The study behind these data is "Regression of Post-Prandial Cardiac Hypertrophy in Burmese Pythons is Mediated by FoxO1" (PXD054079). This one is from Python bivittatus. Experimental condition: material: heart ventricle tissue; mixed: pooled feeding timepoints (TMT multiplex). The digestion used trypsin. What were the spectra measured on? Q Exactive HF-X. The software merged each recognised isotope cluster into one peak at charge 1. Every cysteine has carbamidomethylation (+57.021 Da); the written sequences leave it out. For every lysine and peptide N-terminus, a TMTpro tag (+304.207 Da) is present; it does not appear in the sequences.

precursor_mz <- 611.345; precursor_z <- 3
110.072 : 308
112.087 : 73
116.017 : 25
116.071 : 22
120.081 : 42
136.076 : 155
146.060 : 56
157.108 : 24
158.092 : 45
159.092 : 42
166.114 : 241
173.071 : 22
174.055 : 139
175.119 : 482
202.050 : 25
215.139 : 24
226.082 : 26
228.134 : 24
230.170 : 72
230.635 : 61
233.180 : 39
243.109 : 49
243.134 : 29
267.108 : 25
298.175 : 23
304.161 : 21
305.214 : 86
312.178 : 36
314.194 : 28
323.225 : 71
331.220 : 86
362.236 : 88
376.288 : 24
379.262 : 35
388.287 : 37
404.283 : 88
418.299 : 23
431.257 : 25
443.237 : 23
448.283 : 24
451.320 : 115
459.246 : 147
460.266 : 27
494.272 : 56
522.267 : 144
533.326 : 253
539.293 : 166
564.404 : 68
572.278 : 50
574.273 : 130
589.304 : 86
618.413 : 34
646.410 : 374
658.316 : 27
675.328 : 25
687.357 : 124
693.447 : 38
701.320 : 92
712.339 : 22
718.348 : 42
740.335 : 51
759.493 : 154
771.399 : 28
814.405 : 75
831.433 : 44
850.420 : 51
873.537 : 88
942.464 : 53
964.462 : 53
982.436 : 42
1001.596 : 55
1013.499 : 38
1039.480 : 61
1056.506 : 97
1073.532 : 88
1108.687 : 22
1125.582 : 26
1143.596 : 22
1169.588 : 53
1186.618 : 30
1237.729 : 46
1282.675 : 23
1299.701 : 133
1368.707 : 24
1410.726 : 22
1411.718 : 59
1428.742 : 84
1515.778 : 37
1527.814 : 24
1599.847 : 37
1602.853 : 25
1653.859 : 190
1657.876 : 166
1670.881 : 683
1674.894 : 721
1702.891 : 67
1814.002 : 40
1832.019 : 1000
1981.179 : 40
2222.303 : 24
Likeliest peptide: VELLNQLEEERR [firm]
Modifications: only the fixed ones
Share of listed intensity explained: 46%
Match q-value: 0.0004
Protein's organism: Python bivittatus
Fragment assignments:
prec 1832.019
y1 175.119
b3 646.410
b2 533.326
y2++ 166.114
b4 759.493
y10 1299.701
y8-NH3 1056.506
y5-NH3 701.320
y8 1073.532
b5 873.537
b1 404.283
cleaved tag 305.214
y4 589.304
y2 331.220
y11 1428.742
y6-NH3 814.405
imm. R-NH3 112.087
y3++ 230.635
y11-NH3 1411.718
b6 1001.596
y7-NH3 942.464
y9-NH3 1169.588
y4-NH3 572.278
y1-NH3 158.092
y6 831.433
y5 718.348
a3 618.413
y9 1186.618
y2-NH3 314.194
y3 460.266
a1 376.288
y1-H2O 157.108
y10-NH3 1282.675
y3-NH3 443.237
y11-H2O 1410.726